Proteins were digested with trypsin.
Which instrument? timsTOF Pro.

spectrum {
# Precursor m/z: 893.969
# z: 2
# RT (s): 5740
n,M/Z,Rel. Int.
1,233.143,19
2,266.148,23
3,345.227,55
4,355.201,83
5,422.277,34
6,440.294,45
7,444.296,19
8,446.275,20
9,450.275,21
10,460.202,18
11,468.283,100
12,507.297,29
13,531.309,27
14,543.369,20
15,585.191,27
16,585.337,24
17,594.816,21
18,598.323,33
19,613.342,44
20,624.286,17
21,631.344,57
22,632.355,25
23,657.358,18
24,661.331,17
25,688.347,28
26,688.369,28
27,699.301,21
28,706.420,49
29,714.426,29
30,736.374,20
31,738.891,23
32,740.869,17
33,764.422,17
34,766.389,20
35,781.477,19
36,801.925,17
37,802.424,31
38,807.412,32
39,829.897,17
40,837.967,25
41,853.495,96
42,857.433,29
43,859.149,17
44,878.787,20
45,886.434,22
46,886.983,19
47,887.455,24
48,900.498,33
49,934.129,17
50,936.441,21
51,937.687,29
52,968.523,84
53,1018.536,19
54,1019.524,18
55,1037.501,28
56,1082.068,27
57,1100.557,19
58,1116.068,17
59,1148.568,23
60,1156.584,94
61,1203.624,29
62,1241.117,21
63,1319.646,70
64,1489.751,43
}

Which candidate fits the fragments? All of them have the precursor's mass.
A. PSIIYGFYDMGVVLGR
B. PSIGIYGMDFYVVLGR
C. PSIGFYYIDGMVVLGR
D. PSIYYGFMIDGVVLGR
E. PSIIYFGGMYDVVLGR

B - PSIGIYGMDFYVVLGR. Counting the matched b and y ions gives 7 for A, 14 for B, 6 for C, 5 for D and 5 for E.

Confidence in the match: very strong, 99%
Peak identities: [(345.227, "y3"), (355.201, "b4"), (444.296, "y4"), (450.275, "b5-H2O"), (468.283, "b5"), (543.369, "y5"), (613.342, "b6-H2O"), (631.344, "b6"), (688.369, "b7"), (706.420, "y6"), (736.374, "y13-H2O++"), (801.925, "y14++"), (802.424, "y14++ 13C"), (853.495, "y7"), (968.523, "y8"), (1156.584, "y10"), (1319.646, "y11"), (1489.751, "y13")]